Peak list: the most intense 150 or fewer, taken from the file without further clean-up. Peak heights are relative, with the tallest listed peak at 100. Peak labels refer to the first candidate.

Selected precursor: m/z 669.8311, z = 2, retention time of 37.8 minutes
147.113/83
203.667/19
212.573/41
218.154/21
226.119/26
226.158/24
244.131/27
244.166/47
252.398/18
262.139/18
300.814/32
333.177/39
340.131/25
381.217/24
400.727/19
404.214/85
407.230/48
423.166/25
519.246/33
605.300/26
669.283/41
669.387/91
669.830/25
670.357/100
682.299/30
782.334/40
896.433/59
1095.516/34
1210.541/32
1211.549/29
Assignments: 404.21: y(4); 147.11: y(1); 896.43: y(8); 333.18: y(3); 1095.52: y(10); 519.25: y(5); 1210.54: y(11); 682.30: y(6); 1211.55: y(11) M+1; 244.13: b(2); 226.12: b(2)-18; 669.83: precursor^2+
Leading candidate: KDAQTLYDAGEK (near certain, 99%)
Modified residues: none; Formula: C57H91N15O22; Theoretical neutral mass: 1337.6463 Da; Backbone bonds with an ion: 8 of 11; Source protein: Annexin A3 (Anxa3, P14669); Position in protein: 178-189; Taxon: Rattus norvegicus; Measured neutral mass: 1337.648 Da

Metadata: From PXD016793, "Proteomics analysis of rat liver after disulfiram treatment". The sample was obtained from Rattus norvegicus. Liver homogenized in sodium deoxycholate buffer, reduced/alkylated (TCEP, chloroacetamide), trypsin digested, SDB-RPS StageTip cleanup; nanoLC C18 120 min gradient, Q Exactive HF-X DDA top20 HCD positive mode; MaxQuant LFQ. Conditions of this sample: strain: Sprague-Dawley; material: liver; treatment: none (standard diet alone); dose: 0 mg/kg body weight; medium: standard diet; time: 12 weeks. The digesting enzyme was trypsin. Fragmentation: HCD.